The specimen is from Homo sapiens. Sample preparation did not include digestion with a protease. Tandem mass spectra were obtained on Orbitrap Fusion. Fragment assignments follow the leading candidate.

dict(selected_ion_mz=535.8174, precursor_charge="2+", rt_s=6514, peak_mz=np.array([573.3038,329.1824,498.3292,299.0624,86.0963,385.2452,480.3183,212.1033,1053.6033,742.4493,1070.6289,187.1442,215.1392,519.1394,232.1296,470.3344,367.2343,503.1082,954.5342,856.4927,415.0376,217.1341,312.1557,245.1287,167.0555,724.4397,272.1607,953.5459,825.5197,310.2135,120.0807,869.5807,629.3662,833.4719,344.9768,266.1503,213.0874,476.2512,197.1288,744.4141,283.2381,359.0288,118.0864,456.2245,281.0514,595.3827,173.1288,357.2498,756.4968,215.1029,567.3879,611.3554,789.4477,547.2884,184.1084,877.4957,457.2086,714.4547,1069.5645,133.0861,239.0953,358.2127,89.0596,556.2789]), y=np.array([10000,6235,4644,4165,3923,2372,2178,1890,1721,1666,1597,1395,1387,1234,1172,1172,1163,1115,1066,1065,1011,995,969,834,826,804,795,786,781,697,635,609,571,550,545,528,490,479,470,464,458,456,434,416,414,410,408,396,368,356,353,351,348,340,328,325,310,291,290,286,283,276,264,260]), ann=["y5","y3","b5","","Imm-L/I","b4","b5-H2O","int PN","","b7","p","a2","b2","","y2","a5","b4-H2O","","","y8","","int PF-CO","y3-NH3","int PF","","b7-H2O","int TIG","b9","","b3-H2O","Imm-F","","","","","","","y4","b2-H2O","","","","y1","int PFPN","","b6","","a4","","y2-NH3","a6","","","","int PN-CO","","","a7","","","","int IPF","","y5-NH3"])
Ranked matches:
1. ITIGIPFPNV, 0.99
Error: +2.9 ppm
Backbone bonds with an ion: 7 of 9
Measured neutral mass: 1069.620 Da